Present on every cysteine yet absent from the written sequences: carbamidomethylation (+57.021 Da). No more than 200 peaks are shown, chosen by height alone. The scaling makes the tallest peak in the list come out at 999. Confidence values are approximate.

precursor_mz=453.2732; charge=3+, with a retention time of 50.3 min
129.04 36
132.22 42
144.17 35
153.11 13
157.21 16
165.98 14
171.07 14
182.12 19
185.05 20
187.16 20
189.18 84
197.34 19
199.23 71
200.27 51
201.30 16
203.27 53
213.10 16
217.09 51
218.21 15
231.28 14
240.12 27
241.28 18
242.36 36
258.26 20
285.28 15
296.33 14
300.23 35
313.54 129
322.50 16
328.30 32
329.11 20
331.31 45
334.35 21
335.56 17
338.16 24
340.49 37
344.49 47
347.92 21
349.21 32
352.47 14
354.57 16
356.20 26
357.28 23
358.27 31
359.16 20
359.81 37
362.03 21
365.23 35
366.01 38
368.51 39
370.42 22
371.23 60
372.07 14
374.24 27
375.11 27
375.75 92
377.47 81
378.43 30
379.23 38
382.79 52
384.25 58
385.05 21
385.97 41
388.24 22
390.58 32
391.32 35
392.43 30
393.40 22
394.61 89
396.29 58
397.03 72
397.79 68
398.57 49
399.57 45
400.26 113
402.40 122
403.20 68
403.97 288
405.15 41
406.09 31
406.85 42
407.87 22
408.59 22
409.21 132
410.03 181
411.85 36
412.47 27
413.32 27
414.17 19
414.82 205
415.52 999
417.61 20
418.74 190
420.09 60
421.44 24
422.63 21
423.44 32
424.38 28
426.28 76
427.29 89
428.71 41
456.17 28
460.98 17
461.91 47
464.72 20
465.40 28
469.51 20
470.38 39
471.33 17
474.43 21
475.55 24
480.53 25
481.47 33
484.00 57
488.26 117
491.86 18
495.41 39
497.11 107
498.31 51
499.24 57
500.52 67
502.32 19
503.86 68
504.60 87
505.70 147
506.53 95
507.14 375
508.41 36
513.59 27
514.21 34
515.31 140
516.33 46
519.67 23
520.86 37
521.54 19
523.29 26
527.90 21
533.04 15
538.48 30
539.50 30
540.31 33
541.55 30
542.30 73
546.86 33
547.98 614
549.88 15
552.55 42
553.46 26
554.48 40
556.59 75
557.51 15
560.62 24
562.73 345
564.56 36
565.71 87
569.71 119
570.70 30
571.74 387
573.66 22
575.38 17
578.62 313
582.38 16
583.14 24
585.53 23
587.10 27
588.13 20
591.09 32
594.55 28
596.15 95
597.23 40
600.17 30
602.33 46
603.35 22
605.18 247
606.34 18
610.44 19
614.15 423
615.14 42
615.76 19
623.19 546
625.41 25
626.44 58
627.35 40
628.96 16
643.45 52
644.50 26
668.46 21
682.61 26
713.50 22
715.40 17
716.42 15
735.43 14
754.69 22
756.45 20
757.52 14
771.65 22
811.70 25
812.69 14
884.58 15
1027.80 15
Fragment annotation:
331.31 → y(3) +KAL
402.40 → y(4) +A
515.31 → y(5) +I
643.45 → y(6) +Q
507.14 → y(9)^2+ +KKI
571.74 → y(10)^2+ +E
217.09 → b(2) +DT
602.33 → b(5) +EKK
578.62 → b(10)^2+
614.15 → b(11)^2+ +A
189.18 → a(2)
505.70 → b(9)-18^2+ or b(9)-17^2+
516.33 → y(5) 13C
603.35 → b(5) 13C
644.50 → y(6) 13C
Possible sequences:
1. DTEKKIQIAKAL - 0.99
Mods: none
Chemical formula: C60H108N16O19
Theoretical neutral mass: 1356.7977 Da
Precursor error: +0.1 ppm
Cleavages seen: 9 of 11
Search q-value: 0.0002
Species: Schizosaccharomyces pombe
Stretches of unproven order: D1-T2

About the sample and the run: Species of origin: Schizosaccharomyces pombe OY26. Recorded for this sample: strain: oy26; material: whole cell lysate; extract: in-gel digest with AspN. Peptides were produced with Asp-N as the protease. The peptide ions were fragmented by CID; the mass spectrometer was LTQ Orbitrap Elite. Fragment m/z values are accurate only to about 0.5.